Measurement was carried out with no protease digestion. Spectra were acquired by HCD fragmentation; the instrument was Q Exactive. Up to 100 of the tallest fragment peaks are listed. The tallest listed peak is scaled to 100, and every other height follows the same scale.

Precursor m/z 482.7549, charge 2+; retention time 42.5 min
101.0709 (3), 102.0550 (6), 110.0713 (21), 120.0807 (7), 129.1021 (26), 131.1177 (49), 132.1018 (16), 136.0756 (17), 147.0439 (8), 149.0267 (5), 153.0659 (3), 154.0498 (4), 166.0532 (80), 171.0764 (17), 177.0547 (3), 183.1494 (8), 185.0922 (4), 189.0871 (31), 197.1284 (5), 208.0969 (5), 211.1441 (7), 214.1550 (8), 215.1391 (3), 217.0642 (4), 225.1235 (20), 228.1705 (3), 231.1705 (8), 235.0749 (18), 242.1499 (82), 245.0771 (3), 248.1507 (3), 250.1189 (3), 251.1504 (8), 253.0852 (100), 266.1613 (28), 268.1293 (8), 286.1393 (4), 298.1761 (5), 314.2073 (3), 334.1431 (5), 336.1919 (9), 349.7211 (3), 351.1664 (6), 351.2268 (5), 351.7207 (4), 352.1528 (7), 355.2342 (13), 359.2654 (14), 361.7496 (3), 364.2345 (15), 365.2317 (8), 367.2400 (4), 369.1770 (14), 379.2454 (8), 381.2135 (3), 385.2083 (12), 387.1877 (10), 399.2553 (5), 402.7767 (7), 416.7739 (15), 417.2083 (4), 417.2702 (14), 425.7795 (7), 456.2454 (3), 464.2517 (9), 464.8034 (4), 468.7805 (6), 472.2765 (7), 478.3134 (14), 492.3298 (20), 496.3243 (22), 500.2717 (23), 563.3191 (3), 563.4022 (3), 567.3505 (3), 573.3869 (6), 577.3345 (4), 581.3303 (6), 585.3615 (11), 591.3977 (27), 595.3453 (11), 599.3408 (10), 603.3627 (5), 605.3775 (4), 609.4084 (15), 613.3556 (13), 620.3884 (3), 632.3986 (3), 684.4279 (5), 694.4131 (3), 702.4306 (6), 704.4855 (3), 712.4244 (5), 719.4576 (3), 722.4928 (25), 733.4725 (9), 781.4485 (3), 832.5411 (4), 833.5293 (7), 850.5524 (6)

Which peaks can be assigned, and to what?
166.0532,y1 +M(ox)
253.0852,y2 +S
352.1528,y3 +V
211.1441,b2 +LP
298.1761,b3 +S
500.2717,b5 +TT
613.3556,b6 +I
712.4244,b7 +V
102.0550,y1-CH4SO
189.0871,y2-CH4SO
235.0749,y2-H2O
334.1431,y3-H2O
381.2135,b4-H2O
595.3453,b6-H2O
694.4131,b7-H2O
781.4485,b8-H2O
183.1494,a2
472.2765,a5
585.3615,a6
684.4279,a7
268.1293,internal-PST-H2O
286.1393,internal-PST
314.2073,internal-TIV
387.1877,internal-PSTT
599.3408,internal-PSTTIV

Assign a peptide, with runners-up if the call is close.
LPSTTIVSM(ox) 0.99

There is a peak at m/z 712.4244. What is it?
The peak at m/z 712.4244 belongs to b7, i.e. the first 7 residues (LPSTTIV), charge 1+.

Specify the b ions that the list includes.
b2, b3, b5, b6 and b7.

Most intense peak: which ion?
The signal at m/z 253.0852 corresponds to y2, namely the last 2 residues (SM), charge 1+.

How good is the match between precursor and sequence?
Using the theoretical m/z of 482.7546, one obtains an error of +0.6 ppm.